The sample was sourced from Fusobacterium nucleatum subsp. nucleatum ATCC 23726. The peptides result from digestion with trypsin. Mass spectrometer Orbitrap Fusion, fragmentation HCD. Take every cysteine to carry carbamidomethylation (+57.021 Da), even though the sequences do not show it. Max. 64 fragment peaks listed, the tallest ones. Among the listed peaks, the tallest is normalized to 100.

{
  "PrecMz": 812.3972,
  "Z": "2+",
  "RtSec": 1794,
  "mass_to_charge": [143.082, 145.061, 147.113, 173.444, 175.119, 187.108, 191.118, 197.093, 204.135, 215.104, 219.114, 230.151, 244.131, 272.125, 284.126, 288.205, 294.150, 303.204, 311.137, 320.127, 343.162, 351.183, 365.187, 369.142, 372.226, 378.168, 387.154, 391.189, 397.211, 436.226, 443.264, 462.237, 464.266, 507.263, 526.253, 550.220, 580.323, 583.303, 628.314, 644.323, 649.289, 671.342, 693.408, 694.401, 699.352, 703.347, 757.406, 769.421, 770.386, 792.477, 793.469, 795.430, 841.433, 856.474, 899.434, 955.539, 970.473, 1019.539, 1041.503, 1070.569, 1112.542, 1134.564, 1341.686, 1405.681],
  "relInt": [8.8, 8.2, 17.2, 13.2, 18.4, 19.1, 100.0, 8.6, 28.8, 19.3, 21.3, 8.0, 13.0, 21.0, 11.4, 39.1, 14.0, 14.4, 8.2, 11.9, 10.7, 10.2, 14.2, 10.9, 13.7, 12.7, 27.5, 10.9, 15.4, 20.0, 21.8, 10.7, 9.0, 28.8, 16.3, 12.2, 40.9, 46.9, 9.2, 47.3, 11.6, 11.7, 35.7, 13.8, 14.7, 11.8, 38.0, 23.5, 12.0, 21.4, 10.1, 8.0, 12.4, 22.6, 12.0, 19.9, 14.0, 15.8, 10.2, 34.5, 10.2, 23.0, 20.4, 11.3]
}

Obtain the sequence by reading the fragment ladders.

Charge 2+ and m/z 812.3972 put the neutral mass of the precursor at 1622.780 Da.

y series from the C-terminal end, starting value H2O + H+ (19.018):
y1 147.113: +128.095 = K
y2 294.150: +147.037 = M(+15.99)
y3 365.187: +71.037 = A
y4 436.226: +71.039 = A
y5 507.263: +71.037 = A
y6 644.323: +137.060 = H
y7 757.406: +113.083 = L/I
y8 856.474: +99.068 = V
y9 1019.539: +163.065 = Y
y10 1134.564: +115.025 = D
y? 1405.681: +271.117 = a gap that could be D + R
Gap from the last y ion to MH+: 218.11 = a gap that could be A + F

From these steps alone: <218.11><271.117>DYVLHAAAM[Oxidation]K. Any L could be I.

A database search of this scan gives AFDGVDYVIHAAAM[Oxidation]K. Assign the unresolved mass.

Gap 218.11 -> AF (218.106)
Gap 271.117 -> DGV (271.117)
Whole peptide: calculated 1622.776 Da, measured 1622.780.

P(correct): 99%
Marked peaks:
- a2, 191.118
- y6, 644.323
- y6-CH4SO, 580.323
- y7, 757.406
- y7-CH4SO, 693.408
- y10-CH4SO, 1070.569
- y5, 507.263
- int. DGVD, 387.154
- y10, 1134.564
- y8, 856.474
- y5-CH4SO, 443.264
- y8-CH4SO, 792.477
- b2, 219.114
- int. DGV, 272.125
- y13-CH4SO, 1341.686
- y4, 436.226
- y9-CH4SO, 955.539
- y1, 147.113
- y9, 1019.539
- y3, 365.187
- y2, 294.150
- y4-CH4SO, 372.226
- int. VDY, 378.168
- int. FDG, 320.127
- y13++, 703.347
- y13-CH4SO++, 671.342
- y13, 1405.681
- y2-CH4SO, 230.151